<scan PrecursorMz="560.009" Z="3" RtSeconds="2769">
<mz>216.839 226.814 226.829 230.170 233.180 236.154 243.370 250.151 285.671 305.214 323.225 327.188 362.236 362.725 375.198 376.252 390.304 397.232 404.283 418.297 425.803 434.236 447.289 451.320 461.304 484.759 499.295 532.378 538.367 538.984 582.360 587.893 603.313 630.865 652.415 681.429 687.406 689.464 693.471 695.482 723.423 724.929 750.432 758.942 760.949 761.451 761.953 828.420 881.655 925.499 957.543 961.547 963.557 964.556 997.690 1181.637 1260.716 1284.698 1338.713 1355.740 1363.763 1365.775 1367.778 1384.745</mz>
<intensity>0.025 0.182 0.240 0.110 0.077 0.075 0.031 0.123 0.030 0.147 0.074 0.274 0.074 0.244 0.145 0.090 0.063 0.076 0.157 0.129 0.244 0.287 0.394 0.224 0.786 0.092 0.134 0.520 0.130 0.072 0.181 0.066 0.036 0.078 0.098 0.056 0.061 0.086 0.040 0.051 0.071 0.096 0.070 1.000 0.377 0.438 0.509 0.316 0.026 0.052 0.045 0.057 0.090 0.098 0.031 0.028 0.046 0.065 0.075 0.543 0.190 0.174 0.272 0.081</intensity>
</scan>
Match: [TMTpro]-IK[TMTpro]PQVEAER
Confidence in the match: probable, 90%
Close rivals: none
Modified residues: a TMTpro tag on the N-terminus and a TMTpro tag on K2
Formula: C62[13C]14H130N16[15N]4O21
Share of listed intensity explained: 13%
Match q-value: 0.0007
From protein: Protein translocase subunit SecA (secA, Q6MR29)
Location: 524-532
Species: Bdellovibrio bacteriovorus
Precursor neutral mass: 1677.005 Da
Order not fixed by the main ion series: P3-Q4, A7-R9
What each peak is:
cleaved tag: 305.214
y3: 375.198
a1: 390.304
b1: 418.297
b2^2: 425.803
b5^2: 587.893
y5: 603.313
y8^2: 630.865
b6^2: 652.415
y7: 828.420
y8: 1260.716

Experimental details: Derived from Bdellovibrio bacteriovorus HD100. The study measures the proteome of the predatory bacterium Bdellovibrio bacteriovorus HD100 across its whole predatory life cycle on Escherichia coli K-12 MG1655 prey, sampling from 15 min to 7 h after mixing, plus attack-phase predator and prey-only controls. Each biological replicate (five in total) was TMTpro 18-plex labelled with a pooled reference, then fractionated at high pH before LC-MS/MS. Conditions of this sample: strain: HD100 and K-12 MG1655; material: cell pellet; genotype: wild type; medium: Ca/HEPES buffer. The digest was prepared with trypsin. Instrument used: Orbitrap Fusion Lumos.